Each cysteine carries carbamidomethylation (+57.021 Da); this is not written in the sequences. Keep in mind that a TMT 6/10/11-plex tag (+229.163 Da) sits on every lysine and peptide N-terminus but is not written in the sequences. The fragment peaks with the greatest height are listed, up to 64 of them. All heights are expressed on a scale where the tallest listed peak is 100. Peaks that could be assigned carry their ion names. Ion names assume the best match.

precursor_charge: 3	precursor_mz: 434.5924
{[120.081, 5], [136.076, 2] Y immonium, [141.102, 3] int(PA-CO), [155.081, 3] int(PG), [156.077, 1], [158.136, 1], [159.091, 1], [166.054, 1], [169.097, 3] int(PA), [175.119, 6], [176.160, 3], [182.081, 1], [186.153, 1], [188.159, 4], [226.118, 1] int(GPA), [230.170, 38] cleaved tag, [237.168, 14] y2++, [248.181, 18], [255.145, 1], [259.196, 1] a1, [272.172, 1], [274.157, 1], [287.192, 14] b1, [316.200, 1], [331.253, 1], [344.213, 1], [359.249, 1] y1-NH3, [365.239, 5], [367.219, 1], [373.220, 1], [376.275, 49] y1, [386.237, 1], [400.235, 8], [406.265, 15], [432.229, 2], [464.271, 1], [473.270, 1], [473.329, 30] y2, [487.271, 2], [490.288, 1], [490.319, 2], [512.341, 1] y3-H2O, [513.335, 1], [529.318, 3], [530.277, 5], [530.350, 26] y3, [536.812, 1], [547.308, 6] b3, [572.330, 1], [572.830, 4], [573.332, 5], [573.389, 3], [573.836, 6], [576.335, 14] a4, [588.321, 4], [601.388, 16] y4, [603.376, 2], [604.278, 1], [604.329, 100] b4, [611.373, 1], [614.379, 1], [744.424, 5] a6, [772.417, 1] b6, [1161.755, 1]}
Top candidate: GYPGPAGPK (near certain, 99%)
PTMs: only the fixed ones | Monoisotopic mass: 1300.7545 Da | Precursor error: +0.7 ppm | Matched intensity: 71% | Bond coverage: 7 of 8 | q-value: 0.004 | From protein: Collagen alpha-3(VI) chain (COL6A3, P12111) | Location: 2359-2367 | Protein's organism: Homo sapiens | Cleavage: one end was not made by the enzyme

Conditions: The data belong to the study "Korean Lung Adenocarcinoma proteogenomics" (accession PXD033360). Organism: Homo sapiens. Conditions of this sample: material: lung tissue; clinical group: never-smoker lung adenocarcinoma without EGFR or ALK alteration; extract: tryptic peptides, high-pH reversed-phase fraction, global proteome; fraction: 11. The proteins had been digested by trypsin. Mass spectrometer Q Exactive, fragmentation HCD.